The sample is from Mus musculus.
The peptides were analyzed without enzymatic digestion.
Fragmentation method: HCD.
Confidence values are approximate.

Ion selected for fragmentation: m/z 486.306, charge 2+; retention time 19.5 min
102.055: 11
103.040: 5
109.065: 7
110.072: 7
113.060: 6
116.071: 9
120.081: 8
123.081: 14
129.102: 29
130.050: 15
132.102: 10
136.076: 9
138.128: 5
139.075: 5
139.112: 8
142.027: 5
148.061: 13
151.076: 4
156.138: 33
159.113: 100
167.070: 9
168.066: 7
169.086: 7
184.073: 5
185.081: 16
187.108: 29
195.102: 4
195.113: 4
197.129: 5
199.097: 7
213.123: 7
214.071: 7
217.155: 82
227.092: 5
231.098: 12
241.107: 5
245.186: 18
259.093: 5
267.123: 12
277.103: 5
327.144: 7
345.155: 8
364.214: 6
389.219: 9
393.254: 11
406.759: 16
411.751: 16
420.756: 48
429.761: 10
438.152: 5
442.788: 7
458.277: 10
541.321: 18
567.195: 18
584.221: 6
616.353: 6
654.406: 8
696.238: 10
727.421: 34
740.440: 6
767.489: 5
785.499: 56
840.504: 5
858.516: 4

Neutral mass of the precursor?
Result 970.597 Da; calc: (m/z − 1.00728) × 2.

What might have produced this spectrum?
SVGQRAKLI
Assignment confidence: highly likely, 95%
Runners-up: none close

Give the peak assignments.
  132.102 y1
  159.113 a2
  187.108 b2
  245.186 y2
  364.214 b7++
  393.254 y7++
  411.751 b8-H2O++
  420.756 b8++
  442.788 y8++
  727.421 b7
  785.499 y7
  840.504 b8

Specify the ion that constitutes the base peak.
The identity of the m/z 159.113 peak is a2: the first 2 residues (SV), charge 1+, minus CO.

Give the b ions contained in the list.
b2, b7 and b8.